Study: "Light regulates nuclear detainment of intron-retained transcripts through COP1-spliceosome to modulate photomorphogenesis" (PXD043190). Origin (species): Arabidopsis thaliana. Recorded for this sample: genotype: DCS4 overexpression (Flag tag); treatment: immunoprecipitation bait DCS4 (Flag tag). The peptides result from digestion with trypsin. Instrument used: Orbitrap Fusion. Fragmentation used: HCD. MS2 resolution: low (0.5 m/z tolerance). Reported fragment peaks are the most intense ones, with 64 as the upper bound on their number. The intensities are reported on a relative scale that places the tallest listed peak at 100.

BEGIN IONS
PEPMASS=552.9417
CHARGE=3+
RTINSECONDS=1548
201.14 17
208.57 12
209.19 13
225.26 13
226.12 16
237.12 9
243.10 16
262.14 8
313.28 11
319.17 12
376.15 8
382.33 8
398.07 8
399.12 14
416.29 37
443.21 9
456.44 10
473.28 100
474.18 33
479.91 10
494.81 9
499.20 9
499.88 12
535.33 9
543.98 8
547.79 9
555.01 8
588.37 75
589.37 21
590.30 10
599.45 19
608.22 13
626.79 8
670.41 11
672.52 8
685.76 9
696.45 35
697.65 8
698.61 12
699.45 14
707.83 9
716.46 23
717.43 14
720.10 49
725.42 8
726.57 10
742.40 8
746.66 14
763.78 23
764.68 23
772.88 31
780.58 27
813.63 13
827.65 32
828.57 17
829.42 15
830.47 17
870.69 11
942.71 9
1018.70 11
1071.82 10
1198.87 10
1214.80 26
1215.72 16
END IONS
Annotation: y(2) = 262.14, y(3) = 319.17, y(4) = 416.29, y(5) = 473.28, y(6) = 588.37, y(7) = 716.46, y(8) = 830.47, b(2) = 201.14, b(7) = 696.45, b(8) = 827.65, b(10)++ = 535.33, b(14)++ = 698.61, y(14)-H2O++ = 720.10, y(5) M+1 = 474.18, y(6) M+1 = 589.37, y(7) M+1 = 717.43, b(8) M+1 = 828.57
Possible sequences:
- LSNKPVGMNQDGPGSR (confidence 99%)
Modified residues: none | Calculated monoisotopic mass: 1655.8050 Da | Matched intensity: 47% | Precursor neutral mass: 1655.803 Da | Order not shown by the fragments: L1-S2, N3-G7, S15-R16